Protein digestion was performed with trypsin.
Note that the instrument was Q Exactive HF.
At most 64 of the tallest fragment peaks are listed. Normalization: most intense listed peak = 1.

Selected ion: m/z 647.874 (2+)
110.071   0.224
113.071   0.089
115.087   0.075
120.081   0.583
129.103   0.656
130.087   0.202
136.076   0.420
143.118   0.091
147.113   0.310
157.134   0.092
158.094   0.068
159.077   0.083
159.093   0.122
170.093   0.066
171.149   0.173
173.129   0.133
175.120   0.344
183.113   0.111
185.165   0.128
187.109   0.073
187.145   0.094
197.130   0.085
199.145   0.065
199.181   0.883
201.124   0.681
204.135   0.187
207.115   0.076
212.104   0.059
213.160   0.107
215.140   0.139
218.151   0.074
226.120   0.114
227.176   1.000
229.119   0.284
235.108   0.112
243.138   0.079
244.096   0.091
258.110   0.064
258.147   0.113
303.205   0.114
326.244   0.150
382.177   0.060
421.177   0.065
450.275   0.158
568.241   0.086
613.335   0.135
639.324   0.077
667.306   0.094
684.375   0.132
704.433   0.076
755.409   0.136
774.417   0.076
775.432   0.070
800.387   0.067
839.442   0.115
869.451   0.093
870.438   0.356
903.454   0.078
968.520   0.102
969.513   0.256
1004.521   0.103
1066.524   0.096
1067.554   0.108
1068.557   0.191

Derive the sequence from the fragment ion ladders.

Precursor (2+) at m/z 647.874: neutral mass 1293.733 Da.

y ions: C-terminus first, starting mass water plus a proton (19.018):
y1 147.113: +128.095 = K
y2 204.135: +57.022 = G
y3 303.205: +99.070 = V
y4 450.275: +147.070 = F
y5 613.335: +163.060 = Y
y6 684.375: +71.040 = A
y7 755.409: +71.034 = A
y8 870.438: +115.029 = a mass that would fit D
y9 969.513: +99.075 = V
Intact peptide (MH+) less the final y ion: 325.23 = a gap that this step does not resolve

b series (read from the N-terminus; start 1.007, a proton):
b2 227.176: +226.169 = a mass that would fit L/I + L/I
b3 326.244: +99.068 = V

Partial sequence: [gap 226.169]VV[gap 115.029]AAYFVGK.

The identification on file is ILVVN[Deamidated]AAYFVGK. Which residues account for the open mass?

The gap of 226.169 is IL, calculated 226.168.
The gap of 115.029 is N[Deamidated], calculated 115.027.
Its calculated mass is 1293.733 Da, and the precursor gives 1293.733.

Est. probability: 0.99
Annotated peaks:
227.18: b2
199.18: a2
129.10: y1-H2O
120.08: imm F
136.08: imm Y
870.44: y8
147.11: y1
969.51: y9
130.09: y1-NH3
204.14: y2
171.15: int VV-CO
450.28: y4
326.24: b3
755.41: y7
613.34: y5
684.38: y6
185.17: int LV-CO
303.21: y3
235.11: int AY
213.16: int LV
207.12: int AY-CO
187.11: y2-NH3
199.15: int VV
258.11: int N[Deamidated]AA
382.18: int AYF